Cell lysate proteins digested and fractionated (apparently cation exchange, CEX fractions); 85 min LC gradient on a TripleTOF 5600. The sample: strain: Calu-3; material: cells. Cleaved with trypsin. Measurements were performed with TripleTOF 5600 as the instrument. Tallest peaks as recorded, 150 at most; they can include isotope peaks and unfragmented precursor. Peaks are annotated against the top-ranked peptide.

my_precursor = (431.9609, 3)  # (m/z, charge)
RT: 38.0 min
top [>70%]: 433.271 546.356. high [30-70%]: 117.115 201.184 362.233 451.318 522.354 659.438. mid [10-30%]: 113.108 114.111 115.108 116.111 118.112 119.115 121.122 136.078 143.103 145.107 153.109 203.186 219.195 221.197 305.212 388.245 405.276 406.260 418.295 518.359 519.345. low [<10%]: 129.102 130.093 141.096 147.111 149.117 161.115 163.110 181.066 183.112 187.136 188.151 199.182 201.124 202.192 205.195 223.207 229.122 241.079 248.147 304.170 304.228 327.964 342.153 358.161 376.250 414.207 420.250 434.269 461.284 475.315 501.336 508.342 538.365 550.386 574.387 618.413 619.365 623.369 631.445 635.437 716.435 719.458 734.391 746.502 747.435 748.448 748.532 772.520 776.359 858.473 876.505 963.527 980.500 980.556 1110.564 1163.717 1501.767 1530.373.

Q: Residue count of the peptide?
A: The peptide is 7 residues long.

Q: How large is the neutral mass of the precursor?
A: 1292.861 Da, the result of (m/z minus 1.00728) times 3.

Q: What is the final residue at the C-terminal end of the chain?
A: It is lysine (K).

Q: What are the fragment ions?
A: 113.11 reporter, 114.11 reporter, 115.11 reporter, 116.11 reporter, 117.12 reporter, 118.11 reporter, 119.12 reporter, 121.12 reporter, 305.21 whole tag, 362.23 b1+, 405.28 a2+, 451.32 y1+, 518.36 a3+, 522.35 y2+, 546.36 b3+, 618.41 y3-NH3+, 631.45 a4+, 635.44 y3+, 659.44 b4+, 772.52 b5+

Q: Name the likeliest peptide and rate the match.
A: (+304.21)-GAIILAK(+304.21)
ID confidence: 0.95
Competing matches: none

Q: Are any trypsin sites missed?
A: None present.

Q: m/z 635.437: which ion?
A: The peak at m/z 635.437 is the ion y3+, which here means the last 3 residues (LAK), charge 1+.

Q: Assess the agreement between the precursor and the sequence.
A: A theoretical m/z of 431.9620 puts the error at -2.5 ppm.

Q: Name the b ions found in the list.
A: b1, b3, b4 and b5.